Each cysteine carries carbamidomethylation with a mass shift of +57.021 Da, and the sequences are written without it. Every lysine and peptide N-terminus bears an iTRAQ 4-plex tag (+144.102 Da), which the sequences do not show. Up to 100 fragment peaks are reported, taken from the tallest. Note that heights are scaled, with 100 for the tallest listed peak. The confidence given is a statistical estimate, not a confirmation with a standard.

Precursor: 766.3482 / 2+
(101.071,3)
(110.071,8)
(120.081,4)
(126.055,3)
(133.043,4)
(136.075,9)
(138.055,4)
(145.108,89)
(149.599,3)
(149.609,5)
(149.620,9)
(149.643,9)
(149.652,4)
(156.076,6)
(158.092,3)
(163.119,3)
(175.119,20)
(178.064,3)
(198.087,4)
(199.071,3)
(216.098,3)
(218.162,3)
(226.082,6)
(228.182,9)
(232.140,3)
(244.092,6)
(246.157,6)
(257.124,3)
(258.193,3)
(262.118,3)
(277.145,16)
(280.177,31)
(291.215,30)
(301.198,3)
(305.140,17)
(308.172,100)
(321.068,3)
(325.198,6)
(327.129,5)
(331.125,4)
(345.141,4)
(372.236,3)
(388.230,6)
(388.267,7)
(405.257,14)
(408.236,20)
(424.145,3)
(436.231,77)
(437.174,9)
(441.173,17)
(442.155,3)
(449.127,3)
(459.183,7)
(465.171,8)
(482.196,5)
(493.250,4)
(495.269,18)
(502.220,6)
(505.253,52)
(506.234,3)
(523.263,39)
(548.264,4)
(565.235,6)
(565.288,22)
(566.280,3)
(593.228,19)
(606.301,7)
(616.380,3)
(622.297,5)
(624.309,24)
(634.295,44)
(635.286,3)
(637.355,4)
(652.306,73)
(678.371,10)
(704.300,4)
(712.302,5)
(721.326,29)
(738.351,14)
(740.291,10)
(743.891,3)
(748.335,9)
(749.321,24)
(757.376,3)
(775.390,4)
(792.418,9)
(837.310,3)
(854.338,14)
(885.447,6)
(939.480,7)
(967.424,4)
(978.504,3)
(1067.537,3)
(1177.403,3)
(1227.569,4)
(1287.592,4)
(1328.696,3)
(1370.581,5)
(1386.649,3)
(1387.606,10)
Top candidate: CCQFNLCNK
Confidence: 0.90
Modified residues: only the fixed ones; Monoisotopic mass: 1530.6985 Da; Bonds covered: 8 of 8; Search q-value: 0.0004; Protein match: CD59A glycoprotein (Cd59a, O55186); Residues: 87-95; Measured neutral mass: 1530.682 Da; Residues whose order the peaks leave open: none
Annotation:
101.071 → immonium Q
120.081 → immonium F
133.043 → immonium C(cam)
145.108 → tag ion
277.145 → a1
291.215 → y1
305.140 → b1
388.230 → y2-NH3
405.257 → y2
437.174 → a2
465.171 → b2
548.264 → y3-NH3
565.235 → a3
565.288 → y3
593.228 → b3
678.371 → y4
712.302 → a4
740.291 → b4
775.390 → y5-NH3
792.418 → y5
837.310 → b5-NH3
854.338 → b5
939.480 → y6
967.424 → b6
1067.537 → y7
1227.569 → y8

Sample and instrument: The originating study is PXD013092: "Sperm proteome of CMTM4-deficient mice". The sample analysed here came from Mus musculus. Recorded for this sample: material: sperm; itraq mix: Cmtm4 knockout and wild type. The digestion used trypsin. Data were collected on Q Exactive.